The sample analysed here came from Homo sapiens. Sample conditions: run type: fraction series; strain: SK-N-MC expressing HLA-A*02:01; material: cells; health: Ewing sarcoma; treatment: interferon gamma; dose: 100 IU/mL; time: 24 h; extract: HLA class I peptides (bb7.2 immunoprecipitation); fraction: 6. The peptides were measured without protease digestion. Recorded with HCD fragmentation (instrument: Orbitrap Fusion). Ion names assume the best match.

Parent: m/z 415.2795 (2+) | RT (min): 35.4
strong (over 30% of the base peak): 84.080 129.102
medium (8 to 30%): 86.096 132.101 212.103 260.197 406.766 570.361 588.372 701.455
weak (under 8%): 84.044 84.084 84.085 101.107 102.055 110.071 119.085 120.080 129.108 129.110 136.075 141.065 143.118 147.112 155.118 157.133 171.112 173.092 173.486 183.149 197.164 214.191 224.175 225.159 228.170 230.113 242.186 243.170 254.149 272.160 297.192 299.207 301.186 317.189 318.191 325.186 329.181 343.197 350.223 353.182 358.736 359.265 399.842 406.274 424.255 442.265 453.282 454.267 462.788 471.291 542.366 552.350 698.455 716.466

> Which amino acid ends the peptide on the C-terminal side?
The residue is leucine or isoleucine (L/I).

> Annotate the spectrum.
| m/z | ion |
|---|---|
| 132.101 | y1 +L |
| 260.197 | y2 +K |
| 359.265 | y3 +V |
| 588.372 | y6 +GTA |
| 701.455 | y7 +L |
| 242.186 | b2 +KL |
| 299.207 | b3 +G |
| 471.291 | b5 +TA |
| 570.361 | b6 +V |
| 698.455 | b7 +K |
| 243.170 | y2-NH3 |
| 224.175 | b2-H2O |
| 225.159 | b2-NH3 |
| 453.282 | b5-H2O |
| 454.267 | b5-NH3 |
| 552.350 | b6-H2O |
| 101.107 | a1 |
| 214.191 | a2 |
| 542.366 | a6 |
| 406.274 | p-H2O^2 |
| 406.766 | p-NH3^2 |
| 212.103 | internal GTA-H2O |
| 230.113 | internal GTA |
| 254.149 | internal LGT-H2O |
| 272.160 | internal LGT |
| 329.181 | internal GTAV |
| 343.197 | internal LGTA |
| 84.080 | imm K-NH3 |
| 86.096 | imm L/I |

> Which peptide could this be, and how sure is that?
KLGTAVKL
Confidence in the match: high, 90%
Next best: KVDKVKI (very low, 5%)